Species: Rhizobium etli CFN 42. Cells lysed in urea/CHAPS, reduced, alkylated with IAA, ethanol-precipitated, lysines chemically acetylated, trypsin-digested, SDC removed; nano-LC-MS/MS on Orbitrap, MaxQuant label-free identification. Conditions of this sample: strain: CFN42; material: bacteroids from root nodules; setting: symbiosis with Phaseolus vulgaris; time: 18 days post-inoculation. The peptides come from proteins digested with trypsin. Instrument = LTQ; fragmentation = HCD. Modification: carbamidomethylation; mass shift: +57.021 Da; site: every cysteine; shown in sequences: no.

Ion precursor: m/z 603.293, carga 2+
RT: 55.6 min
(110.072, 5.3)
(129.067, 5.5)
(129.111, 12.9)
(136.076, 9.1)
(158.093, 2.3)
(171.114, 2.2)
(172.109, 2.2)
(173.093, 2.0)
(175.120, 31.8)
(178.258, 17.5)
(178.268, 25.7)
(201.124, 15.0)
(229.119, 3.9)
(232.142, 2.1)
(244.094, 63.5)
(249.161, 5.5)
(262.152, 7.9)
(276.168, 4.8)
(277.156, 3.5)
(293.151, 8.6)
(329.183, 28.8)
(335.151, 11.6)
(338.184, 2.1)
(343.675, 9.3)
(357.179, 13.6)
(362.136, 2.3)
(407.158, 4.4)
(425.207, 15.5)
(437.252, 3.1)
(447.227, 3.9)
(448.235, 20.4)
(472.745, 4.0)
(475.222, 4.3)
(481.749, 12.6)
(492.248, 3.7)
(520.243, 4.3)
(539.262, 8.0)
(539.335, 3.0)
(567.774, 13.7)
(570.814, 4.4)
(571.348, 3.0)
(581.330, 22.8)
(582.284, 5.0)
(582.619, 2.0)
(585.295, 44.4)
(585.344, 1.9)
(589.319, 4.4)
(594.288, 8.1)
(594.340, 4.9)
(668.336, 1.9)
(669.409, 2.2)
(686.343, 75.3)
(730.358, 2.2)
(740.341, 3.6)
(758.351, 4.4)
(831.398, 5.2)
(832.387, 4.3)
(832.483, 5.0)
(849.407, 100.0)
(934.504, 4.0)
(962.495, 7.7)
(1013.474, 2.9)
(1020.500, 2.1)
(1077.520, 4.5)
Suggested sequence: AGDIYTHLCR - 99%
Modified residues: only the fixed ones | Chemical formula: C51H80N16O16S | Monoisotopic mass: 1204.5659 Da | Explained intensity: 76% | Bond coverage: 9 of 9 | Protein match: threonine-phosphate decarboxylase (cobC, Q2K7C7) | Location: 288-297 | Precursor neutral mass: 1204.571 Da | Stretches of unproven order: none
Labelled peaks:
110.07: immonium H
129.07: b2
136.08: immonium Y
158.09: y1-NH3
175.12: y1
201.12: int DI-CO
229.12: int DI
244.09: b3
249.16: int IY-CO
277.16: int IY
329.18: a4
335.15: y2
343.68: y5++
357.18: b4
425.21: y6++
448.24: y3
472.75: y7-H2O++
481.75: y7++
492.25: a5
520.24: b5
539.26: y8++
567.77: y9++
585.30: y4
594.29: precursor-H2O++
668.34: y5-H2O
686.34: y5
730.36: a7
740.34: b7-H2O
758.35: b7
831.40: y6-H2O
832.39: y6-NH3
849.41: y6
962.50: y7
1077.52: y8